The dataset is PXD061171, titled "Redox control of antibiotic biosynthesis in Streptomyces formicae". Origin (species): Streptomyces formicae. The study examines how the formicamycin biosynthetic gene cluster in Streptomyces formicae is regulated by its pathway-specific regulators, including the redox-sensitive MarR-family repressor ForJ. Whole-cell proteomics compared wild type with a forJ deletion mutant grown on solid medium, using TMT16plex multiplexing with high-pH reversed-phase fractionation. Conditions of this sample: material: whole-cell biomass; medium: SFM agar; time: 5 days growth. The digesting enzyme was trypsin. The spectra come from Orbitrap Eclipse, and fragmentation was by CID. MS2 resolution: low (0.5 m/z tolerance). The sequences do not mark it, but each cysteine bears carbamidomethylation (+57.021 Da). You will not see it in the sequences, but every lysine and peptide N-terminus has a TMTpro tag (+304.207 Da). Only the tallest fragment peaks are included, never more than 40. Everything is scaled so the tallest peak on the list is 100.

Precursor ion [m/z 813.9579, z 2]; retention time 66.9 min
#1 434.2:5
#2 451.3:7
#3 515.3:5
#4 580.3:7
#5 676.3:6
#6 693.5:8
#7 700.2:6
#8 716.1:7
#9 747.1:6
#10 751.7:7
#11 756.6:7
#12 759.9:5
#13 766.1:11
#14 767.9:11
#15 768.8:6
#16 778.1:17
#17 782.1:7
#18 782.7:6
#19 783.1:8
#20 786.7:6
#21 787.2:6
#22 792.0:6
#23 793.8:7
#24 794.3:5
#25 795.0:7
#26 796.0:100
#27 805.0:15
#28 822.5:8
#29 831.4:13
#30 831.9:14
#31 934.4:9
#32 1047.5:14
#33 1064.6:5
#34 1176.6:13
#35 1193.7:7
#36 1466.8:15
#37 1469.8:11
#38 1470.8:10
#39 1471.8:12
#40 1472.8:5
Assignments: [(805.0, "precursor-H2O++"), (1047.5, "b6+"), (1176.6, "b7+"), (934.4, "b5+"), (693.5, "y3+"), (822.5, "y4+"), (580.3, "y2+"), (1193.7, "y7+"), (451.3, "y1+"), (676.3, "b3+"), (1064.6, "y6+"), (434.2, "b1+")]
Potential peptides:
1) EELEEIEK, confident, 99%
Mods: only the fixed ones; Formula: C59[13C]14H121N11[15N]4O25; Calculated mass: 1625.9009 Da; Mass error: +0.2 ppm; Matched intensity: 24%; Bond coverage: 7 of 7; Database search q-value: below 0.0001; Protein: Tyrosine--tRNA ligase (tyrS, A0A291Q4S8); Taxon: Streptomyces formicae